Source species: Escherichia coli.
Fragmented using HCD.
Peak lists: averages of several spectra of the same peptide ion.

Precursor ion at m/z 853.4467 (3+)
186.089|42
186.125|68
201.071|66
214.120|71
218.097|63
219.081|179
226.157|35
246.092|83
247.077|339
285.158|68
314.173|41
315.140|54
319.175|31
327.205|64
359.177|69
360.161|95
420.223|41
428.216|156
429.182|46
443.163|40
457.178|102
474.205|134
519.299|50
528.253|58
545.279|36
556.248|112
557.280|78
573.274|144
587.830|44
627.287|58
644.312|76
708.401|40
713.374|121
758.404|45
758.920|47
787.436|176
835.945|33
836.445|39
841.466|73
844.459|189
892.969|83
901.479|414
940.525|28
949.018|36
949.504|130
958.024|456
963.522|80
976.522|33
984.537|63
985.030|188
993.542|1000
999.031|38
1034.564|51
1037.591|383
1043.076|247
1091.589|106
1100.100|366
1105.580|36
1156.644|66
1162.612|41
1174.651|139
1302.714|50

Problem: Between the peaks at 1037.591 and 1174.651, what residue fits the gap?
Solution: They sit 137.060 apart, and that matches histidine (H) (residue mass 137.059).

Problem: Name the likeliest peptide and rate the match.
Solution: N[Deamidated]MINVALNNGTLQHPVKGVHTGSR, 98%

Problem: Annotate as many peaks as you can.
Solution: 186.13 is internal-KG; 214.12 is internal-NV; 219.08 is a2; 247.08 is b2; 285.16 is internal-NVA; 319.18 is y3; 327.21 is internal-INV; 359.18 is internal-MIN; 360.16 is b3; 420.22 is y4; 457.18 is b4-NH3; 474.21 is b4; 519.30 is y10++; 545.28 is a5; 556.25 is b5-NH3; 557.28 is y5; 573.27 is b5; 587.83 is y11++; 627.29 is b6-NH3; 644.31 is b6; 708.40 is y13++; 713.37 is y7; 758.92 is y14++; 787.44 is y15++; 835.95 is y16-NH3++; 836.45 is y16-NH3++ isotope; 841.47 is y8; 844.46 is y16++; 892.97 is y17-NH3++; 901.48 is y17++; 949.02 is y18-H2O++; 949.50 is y18-NH3++; 958.02 is y18++; 984.54 is y19-H2O++; 985.03 is y19-NH3++; 993.54 is y19++; 1034.56 is y20-NH3++; 1037.59 is y10; 1043.08 is y20++; 1091.59 is y21-NH3++; 1100.10 is y21++; 1156.64 is y22++; 1174.65 is y11; 1302.71 is y12

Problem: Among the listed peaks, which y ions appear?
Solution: y3, y4, y5, y7, y8, y10, y11, y12, y13, y14, y15, y16, y17, y18, y19, y20, y21 and y22.

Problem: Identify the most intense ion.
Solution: The peak at m/z 993.542 is the ion y19++, which here means the last 19 residues (ALNNGTLQHPVKGVHTGSR), charge 2+.

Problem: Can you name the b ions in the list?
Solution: b2, b3, b4, b5 and b6.

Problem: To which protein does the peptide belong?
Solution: Small ribosomal subunit protein uS5 (rpsE, P0A7W1), residues 70 to 93.